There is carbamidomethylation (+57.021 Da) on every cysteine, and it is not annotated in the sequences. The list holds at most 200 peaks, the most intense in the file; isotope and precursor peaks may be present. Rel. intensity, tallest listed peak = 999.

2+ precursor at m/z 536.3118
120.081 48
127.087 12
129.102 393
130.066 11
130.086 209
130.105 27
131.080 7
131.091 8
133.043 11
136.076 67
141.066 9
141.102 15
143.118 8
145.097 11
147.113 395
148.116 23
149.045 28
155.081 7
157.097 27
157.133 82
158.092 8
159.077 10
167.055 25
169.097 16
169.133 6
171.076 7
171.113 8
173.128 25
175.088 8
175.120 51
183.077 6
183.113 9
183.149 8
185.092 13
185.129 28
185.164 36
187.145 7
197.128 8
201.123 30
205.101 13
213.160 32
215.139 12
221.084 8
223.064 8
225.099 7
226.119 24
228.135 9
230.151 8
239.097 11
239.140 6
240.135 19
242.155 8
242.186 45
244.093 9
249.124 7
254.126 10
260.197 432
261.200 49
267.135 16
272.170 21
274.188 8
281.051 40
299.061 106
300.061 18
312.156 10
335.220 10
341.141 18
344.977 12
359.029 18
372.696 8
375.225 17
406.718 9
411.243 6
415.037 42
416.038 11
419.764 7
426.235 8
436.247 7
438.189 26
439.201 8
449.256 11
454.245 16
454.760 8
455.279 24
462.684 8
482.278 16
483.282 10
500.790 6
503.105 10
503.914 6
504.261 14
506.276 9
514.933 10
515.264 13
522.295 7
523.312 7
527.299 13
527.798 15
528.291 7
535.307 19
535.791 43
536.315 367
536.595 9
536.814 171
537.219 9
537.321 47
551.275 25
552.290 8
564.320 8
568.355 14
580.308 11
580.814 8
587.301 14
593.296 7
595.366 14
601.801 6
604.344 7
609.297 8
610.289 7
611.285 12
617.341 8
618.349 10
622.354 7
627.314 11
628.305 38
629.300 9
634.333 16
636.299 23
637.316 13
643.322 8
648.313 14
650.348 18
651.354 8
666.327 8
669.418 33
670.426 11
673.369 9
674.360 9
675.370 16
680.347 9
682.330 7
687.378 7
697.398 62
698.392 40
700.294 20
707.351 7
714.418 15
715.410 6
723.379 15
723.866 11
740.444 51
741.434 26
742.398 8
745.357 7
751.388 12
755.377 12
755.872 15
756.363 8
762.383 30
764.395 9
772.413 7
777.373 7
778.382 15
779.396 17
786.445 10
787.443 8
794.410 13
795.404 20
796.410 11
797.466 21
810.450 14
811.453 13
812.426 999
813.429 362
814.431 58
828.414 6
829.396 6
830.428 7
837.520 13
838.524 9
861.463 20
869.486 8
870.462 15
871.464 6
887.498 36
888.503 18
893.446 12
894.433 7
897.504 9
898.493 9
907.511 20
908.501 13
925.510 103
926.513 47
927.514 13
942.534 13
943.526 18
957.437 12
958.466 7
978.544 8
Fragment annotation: y1-H2O at 129.102; y1-NH3 at 130.086; y1-H2O M+1 at 130.105; y1-NH3 M+1 at 131.091; y1 at 147.113; y1 M+1 at 148.116; a2 at 157.133; b2 at 185.129; int LN at 228.135; y2-H2O at 242.186; y2 at 260.197; y2 M+1 at 261.200; y3 at 375.225; b7 2+ at 406.718; b4 at 455.279; y8 2+ at 500.790; y4 at 504.261; parent-H2O 2+ at 527.299; parent-NH3 2+ at 527.798; parent 2+ at 536.315; parent 2+ M+1 at 536.814; parent 2+ M+2 at 537.321; b5 at 568.355; b6 at 697.398; b7-H2O at 794.410; b7-NH3 at 795.404; b7-NH3 M+1 at 796.410; b7 at 812.426; b7 M+1 at 813.429; b7 M+2 at 814.431; y7-H2O at 869.486; y7-NH3 at 870.462; y7-NH3 M+1 at 871.464; y7 at 887.498; y7 M+1 at 888.503; b8-H2O at 907.511; b8 at 925.510; b8 M+1 at 926.513; b8 M+2 at 927.514
Top hit: ALNRIEDIK - 99%
Chemical formula: C46H82N14O15 | Calculated monoisotopic mass: 1070.6084 Da | Error: +0.6 ppm | Share of listed intensity explained: 64% | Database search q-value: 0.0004 | Measured neutral mass: 1070.609 Da | Cleavage: one end was not made by the enzyme

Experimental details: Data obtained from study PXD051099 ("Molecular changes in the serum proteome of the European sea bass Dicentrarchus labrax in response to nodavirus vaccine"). The sample analysed here came from Dicentrarchus labrax. Experimental condition: material: blood serum. Digested with trypsin. For these measurements the instrument was Orbitrap Exploris 480.